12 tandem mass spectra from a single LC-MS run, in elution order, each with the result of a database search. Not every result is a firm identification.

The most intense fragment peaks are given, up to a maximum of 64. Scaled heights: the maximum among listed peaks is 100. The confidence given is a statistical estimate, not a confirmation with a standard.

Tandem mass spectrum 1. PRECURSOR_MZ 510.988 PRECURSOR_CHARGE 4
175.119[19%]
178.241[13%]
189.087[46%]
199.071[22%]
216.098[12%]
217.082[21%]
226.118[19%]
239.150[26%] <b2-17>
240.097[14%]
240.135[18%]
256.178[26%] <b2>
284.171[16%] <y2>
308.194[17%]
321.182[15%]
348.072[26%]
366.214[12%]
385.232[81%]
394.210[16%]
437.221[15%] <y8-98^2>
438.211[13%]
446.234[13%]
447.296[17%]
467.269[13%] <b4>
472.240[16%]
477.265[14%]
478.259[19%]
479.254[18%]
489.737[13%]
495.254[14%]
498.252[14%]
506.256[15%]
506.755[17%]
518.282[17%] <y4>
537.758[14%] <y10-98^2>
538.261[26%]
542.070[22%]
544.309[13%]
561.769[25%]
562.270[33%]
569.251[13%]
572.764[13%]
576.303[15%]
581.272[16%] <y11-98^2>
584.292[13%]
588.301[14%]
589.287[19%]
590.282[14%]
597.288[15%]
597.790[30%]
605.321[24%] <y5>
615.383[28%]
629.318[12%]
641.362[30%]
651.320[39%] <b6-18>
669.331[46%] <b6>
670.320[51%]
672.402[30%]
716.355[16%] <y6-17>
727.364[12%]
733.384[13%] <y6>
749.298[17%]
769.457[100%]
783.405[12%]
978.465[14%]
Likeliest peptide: VRPNSDLSNST[+79.9663]GQSPHHK (confidence 0.45); else VRPNSDLS[+79.9663]NSTGQSPHHK (confidence 0.20); else VRPNSDLSNS[+79.9663]TGQSPHHK (confidence 0.15); else VRPNSDLSNSTGQS[+79.9663]PHHK (confidence 0.15)
Neutral mass: 2039.923 Da

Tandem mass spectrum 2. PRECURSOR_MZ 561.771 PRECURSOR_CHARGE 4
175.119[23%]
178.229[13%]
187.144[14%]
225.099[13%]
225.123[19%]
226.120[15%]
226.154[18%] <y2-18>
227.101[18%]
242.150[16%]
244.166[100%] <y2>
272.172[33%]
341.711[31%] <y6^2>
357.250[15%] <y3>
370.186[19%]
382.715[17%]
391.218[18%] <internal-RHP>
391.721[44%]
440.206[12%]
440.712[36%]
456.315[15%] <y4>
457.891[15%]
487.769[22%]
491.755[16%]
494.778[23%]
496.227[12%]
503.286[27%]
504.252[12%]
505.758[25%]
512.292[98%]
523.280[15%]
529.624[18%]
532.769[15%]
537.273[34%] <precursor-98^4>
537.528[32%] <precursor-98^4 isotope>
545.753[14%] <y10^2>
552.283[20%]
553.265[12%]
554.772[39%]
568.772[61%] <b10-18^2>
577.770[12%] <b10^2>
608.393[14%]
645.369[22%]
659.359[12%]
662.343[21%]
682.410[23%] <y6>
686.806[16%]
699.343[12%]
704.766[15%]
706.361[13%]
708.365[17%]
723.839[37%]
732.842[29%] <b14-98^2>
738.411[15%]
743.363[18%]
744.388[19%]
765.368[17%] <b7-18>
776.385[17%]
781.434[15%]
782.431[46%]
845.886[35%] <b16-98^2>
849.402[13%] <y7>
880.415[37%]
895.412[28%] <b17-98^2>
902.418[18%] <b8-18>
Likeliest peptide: GSPEQQRHPHPGSS[+79.9663]PEVLPK (confidence 0.40); else GS[+79.9663]PEQQRHPHPGSSPEVLPK (confidence 0.40); else GSPEQQRHPHPGS[+79.9663]SPEVLPK (confidence 0.10)
Neutral mass: 2243.055 Da

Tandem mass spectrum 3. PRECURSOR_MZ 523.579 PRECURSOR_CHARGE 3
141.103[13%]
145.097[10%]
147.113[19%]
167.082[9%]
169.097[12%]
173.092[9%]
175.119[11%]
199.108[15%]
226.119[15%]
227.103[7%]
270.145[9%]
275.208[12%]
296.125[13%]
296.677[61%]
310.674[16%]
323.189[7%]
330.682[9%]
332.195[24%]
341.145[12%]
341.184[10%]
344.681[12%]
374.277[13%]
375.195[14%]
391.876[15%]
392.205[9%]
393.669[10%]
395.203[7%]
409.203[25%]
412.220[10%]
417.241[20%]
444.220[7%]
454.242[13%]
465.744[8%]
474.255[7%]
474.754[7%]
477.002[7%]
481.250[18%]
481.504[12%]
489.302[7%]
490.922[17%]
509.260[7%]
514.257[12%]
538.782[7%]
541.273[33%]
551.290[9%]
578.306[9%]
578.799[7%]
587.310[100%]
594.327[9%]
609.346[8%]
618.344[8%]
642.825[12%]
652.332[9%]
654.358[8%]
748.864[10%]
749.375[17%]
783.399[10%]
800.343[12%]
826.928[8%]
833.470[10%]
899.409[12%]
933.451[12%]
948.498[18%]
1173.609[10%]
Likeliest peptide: no confident match
Neutral mass: 1567.715 Da

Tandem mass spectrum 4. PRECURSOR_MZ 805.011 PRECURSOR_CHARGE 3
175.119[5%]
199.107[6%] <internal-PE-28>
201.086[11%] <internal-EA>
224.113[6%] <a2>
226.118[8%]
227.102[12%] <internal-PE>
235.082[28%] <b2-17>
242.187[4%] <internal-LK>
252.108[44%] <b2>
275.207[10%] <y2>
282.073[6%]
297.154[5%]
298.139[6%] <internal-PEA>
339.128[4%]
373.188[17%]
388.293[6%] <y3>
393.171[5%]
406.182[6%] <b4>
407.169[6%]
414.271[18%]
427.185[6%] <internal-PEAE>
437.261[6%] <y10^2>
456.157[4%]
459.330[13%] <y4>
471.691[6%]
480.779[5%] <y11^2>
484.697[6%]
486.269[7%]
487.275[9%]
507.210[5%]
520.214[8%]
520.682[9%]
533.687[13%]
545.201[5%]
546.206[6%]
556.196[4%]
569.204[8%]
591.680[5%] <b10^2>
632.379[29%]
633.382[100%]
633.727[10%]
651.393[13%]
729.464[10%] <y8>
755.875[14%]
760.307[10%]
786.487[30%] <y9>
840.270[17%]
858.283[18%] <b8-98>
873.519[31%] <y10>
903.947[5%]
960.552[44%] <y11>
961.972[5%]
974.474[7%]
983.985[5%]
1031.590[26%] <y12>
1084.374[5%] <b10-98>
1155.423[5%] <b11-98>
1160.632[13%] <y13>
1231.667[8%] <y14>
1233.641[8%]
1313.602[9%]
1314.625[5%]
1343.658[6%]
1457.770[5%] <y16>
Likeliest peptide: NHPGS[+79.9663]DTS[+79.9663]PEAEASSGGGGVALKK (confidence 0.60); else NHPGSDT[+79.9663]S[+79.9663]PEAEASSGGGGVALKK (confidence 0.25); else NHPGS[+79.9663]DT[+79.9663]SPEAEASSGGGGVALKK (confidence 0.10)
Neutral mass: 2412.011 Da

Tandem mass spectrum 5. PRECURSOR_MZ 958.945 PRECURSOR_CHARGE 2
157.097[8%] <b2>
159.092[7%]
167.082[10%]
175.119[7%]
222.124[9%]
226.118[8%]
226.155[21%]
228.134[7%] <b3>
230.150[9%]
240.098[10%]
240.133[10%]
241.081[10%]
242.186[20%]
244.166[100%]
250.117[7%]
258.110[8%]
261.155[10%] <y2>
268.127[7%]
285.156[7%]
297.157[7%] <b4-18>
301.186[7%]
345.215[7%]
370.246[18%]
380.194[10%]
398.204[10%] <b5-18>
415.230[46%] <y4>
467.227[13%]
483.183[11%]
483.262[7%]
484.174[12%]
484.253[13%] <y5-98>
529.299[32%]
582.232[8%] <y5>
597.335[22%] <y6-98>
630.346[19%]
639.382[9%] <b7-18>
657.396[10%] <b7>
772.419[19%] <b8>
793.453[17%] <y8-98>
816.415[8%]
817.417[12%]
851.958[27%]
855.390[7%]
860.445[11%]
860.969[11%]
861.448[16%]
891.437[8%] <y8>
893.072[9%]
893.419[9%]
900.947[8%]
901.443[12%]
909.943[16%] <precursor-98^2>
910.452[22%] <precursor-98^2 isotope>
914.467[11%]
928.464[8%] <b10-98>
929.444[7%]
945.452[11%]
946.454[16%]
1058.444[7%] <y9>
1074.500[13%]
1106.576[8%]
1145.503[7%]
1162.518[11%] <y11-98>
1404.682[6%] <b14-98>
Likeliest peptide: VGASTKLDSS[+79.9663]PVLS[+79.9663]PGNK (confidence 0.85); else VGASTKLDS[+79.9663]SPVLS[+79.9663]PGNK (confidence 0.10)
Monoisotopic mass: 1915.8693 Da
Matched intensity: 31%
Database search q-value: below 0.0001
Neutral mass: 1915.875 Da

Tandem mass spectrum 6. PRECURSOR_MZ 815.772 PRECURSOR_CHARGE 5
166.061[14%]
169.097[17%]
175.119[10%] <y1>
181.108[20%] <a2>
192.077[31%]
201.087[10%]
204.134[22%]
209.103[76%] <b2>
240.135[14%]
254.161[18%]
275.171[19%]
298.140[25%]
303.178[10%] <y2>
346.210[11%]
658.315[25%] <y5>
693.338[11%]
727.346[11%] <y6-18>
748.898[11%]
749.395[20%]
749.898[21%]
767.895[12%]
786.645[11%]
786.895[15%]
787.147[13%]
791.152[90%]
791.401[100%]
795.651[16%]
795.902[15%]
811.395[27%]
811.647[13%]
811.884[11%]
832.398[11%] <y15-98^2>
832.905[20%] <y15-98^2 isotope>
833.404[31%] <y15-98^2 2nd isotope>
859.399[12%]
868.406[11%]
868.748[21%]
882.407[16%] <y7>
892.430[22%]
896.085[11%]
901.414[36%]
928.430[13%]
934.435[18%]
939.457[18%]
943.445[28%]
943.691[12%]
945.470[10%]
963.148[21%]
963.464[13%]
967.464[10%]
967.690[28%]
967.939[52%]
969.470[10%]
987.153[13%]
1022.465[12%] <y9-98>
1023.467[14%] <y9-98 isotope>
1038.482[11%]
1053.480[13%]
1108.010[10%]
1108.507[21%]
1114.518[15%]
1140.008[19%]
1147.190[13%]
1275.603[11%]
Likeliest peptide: AHPAEMPKEDSTTFANREDSVVAETQLAS[+79.9663]HSPEEQR (confidence 0.50); else AHPAEMPKEDSTTFANREDSVVAETQLASHS[+79.9663]PEEQR (confidence 0.30)
Neutral mass: 4073.824 Da

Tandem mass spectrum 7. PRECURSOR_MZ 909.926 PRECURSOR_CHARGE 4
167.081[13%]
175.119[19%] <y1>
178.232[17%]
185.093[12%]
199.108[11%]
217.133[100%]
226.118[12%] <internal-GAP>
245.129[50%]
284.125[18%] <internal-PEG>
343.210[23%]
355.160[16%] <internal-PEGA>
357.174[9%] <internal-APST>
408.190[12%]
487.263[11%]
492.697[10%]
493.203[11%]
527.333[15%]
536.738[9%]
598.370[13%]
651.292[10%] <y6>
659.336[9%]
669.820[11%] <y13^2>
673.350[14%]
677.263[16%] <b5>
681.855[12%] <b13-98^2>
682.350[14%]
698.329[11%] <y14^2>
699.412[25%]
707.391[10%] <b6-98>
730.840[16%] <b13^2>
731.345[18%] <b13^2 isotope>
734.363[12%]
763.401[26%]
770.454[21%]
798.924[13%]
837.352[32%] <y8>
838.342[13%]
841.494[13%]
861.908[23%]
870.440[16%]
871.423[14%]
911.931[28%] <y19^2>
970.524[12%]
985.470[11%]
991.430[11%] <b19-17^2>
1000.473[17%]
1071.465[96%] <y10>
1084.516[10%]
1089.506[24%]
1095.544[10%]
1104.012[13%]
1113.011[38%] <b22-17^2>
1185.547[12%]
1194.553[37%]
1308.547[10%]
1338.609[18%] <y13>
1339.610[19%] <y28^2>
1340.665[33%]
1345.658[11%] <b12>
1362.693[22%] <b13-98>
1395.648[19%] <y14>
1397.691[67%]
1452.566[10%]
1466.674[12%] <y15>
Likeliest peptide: [-17.0265]-QRS[+79.9663]LEKGPSLSVDPEGAPSTAAGPGLPHGEGSTAC[+57.0215]R (confidence 0.75); else [-17.0265]-QRSLEKGPS[+79.9663]LSVDPEGAPSTAAGPGLPHGEGSTAC[+57.0215]R (confidence 0.10); else [-17.0265]-QRSLEKGPSLS[+79.9663]VDPEGAPSTAAGPGLPHGEGSTAC[+57.0215]R (confidence 0.05)
Neutral mass: 3635.675 Da

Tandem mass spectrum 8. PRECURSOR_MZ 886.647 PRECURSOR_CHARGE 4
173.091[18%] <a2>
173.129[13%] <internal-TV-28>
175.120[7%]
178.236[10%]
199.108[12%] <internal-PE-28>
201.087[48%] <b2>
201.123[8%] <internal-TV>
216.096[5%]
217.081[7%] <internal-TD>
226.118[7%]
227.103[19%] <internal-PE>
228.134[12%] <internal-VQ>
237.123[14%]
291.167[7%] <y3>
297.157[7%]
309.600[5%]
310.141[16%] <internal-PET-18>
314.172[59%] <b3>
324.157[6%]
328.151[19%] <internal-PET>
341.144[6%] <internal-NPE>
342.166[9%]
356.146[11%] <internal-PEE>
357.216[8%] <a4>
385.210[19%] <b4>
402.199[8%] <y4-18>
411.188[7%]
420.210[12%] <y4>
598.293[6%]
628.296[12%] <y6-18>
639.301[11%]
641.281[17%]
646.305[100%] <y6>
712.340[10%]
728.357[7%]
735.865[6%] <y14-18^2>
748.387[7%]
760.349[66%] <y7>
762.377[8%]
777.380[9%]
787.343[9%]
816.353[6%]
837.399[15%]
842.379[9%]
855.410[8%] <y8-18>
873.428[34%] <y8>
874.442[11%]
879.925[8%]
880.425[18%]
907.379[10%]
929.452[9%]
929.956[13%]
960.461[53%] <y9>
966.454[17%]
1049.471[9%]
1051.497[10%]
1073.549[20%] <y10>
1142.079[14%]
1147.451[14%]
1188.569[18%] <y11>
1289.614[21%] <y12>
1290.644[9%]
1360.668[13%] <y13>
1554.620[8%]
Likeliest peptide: AELAPETTET[+79.9663]PVET[+79.9663]PETVQATDLSLNPEEGSK (confidence 0.45); else AELAPETT[+79.9663]ET[+79.9663]PVETPETVQATDLSLNPEEGSK (confidence 0.10); else AELAPETTET[+79.9663]PVETPET[+79.9663]VQATDLSLNPEEGSK (confidence 0.10); else AELAPETT[+79.9663]ETPVET[+79.9663]PETVQATDLSLNPEEGSK (confidence 0.05)
Neutral mass: 3542.559 Da

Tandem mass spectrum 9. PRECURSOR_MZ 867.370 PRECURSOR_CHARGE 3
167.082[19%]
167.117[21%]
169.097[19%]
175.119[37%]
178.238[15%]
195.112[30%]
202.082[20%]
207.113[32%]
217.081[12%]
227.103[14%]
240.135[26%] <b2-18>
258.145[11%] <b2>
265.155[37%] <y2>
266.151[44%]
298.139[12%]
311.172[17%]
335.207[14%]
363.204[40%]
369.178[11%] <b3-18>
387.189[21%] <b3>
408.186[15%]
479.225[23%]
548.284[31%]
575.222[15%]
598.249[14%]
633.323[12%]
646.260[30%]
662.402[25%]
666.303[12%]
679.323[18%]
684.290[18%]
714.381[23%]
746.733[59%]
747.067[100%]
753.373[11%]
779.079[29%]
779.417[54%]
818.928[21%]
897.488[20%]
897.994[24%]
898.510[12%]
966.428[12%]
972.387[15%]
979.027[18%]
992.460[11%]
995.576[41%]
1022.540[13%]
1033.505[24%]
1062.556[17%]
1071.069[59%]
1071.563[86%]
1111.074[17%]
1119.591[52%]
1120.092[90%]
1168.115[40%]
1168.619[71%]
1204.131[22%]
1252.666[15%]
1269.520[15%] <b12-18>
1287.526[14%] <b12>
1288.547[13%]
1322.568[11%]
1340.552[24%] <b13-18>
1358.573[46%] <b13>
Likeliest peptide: EKEPAEGNESSEAPS[+79.9663]PVNAMNSFV (confidence 0.55)
Neutral mass: 2599.088 Da

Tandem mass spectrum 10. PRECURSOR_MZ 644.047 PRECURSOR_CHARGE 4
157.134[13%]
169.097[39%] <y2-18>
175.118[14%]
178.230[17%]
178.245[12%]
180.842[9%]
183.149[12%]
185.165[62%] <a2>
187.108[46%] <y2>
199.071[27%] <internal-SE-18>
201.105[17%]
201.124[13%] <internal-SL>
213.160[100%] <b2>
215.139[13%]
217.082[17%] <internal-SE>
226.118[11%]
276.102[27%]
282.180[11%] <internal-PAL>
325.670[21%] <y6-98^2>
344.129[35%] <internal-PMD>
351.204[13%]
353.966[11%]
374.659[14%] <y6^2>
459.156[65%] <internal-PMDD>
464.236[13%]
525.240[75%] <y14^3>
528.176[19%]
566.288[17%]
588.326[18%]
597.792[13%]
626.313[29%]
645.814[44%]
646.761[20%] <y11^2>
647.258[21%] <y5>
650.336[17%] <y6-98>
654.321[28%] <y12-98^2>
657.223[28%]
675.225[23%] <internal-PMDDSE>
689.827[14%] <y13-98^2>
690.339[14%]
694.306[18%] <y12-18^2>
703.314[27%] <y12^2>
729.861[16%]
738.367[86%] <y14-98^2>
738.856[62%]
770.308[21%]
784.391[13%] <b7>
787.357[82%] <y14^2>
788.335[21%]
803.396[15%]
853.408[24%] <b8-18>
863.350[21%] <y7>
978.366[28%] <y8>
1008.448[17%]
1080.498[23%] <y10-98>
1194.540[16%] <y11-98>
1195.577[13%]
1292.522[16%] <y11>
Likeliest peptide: LVLPMDDSEPALNSLDDTRHS[+79.9663]PA (confidence 0.90); else LVLPMDDSEPALNSLDDT[+79.9663]RHSPA (confidence 0.05)
Monoisotopic mass: 2572.1516 Da
Matched intensity: 65%
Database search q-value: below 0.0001
Neutral mass: 2572.159 Da

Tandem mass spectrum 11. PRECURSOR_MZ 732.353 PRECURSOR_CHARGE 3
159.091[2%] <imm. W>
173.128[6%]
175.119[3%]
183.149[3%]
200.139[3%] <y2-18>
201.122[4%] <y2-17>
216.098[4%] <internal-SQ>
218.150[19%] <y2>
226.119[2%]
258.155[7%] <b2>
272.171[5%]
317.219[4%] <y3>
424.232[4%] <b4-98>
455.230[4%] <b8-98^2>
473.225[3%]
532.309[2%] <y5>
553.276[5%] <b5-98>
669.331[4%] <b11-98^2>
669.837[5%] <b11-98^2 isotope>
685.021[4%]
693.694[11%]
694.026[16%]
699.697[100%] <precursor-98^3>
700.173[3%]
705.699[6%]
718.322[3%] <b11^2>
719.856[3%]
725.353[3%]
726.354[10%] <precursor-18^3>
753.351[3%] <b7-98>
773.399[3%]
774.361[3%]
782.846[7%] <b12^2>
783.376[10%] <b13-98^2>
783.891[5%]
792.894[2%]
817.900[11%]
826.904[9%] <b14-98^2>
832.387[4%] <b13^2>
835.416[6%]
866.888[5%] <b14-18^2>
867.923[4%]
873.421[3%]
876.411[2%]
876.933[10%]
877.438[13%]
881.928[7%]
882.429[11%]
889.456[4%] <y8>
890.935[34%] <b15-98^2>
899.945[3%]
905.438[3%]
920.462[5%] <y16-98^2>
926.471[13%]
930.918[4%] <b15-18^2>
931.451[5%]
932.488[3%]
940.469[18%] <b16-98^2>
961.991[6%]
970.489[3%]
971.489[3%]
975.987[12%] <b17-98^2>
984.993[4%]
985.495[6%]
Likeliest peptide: RTPS[+79.9663]EAERWLEEVSQVAK (confidence 0.95); else RT[+79.9663]PSEAERWLEEVSQVAK (confidence 0.05)
Monoisotopic mass: 2194.0420 Da
Matched intensity: 60%
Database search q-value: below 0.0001
Neutral mass: 2194.037 Da

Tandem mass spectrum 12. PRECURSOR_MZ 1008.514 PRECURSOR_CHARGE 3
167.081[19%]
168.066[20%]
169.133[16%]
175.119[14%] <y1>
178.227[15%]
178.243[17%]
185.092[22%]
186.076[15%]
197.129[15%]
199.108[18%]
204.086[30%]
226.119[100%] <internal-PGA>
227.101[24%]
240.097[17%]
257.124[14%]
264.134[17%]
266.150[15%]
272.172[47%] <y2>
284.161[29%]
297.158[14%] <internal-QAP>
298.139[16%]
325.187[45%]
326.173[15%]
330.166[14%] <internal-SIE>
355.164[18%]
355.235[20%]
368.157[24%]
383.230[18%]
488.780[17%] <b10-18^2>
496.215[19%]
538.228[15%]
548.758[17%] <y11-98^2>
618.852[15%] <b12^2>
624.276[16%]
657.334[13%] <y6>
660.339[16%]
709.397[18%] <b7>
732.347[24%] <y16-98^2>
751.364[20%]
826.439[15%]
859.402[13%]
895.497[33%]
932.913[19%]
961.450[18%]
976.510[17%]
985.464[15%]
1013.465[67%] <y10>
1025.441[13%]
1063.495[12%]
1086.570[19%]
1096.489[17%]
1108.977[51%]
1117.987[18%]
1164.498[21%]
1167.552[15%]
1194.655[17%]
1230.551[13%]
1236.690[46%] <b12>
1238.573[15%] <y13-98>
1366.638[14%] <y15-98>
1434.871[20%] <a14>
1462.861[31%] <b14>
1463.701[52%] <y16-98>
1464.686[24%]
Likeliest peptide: ILRGPGDVVSIEILPGAAAT[+79.9663]PSGDDAQAPR (confidence 0.90)
Monoisotopic mass: 3022.5125 Da
Matched intensity: 38%
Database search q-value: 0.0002
Neutral mass: 3022.520 Da

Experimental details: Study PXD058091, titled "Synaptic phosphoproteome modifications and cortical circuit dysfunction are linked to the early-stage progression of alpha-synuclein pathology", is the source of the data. Sampled organism(s): Mus musculus. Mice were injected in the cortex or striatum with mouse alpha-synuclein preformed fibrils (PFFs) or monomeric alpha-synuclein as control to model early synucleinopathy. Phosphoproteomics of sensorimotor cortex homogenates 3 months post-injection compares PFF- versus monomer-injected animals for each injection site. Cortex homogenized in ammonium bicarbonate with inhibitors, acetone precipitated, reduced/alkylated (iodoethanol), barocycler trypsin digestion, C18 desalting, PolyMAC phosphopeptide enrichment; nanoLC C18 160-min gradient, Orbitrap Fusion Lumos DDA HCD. Recorded for this sample: strain: C57; material: sensorimotor cortex homogenate; treatment: alpha-synuclein preformed fibrils; time: 3 months post-injection; extract: phosphopeptide enrichment (PolyMAC). Proteins were cut into peptides with trypsin. Measured on Orbitrap Fusion Lumos (HCD).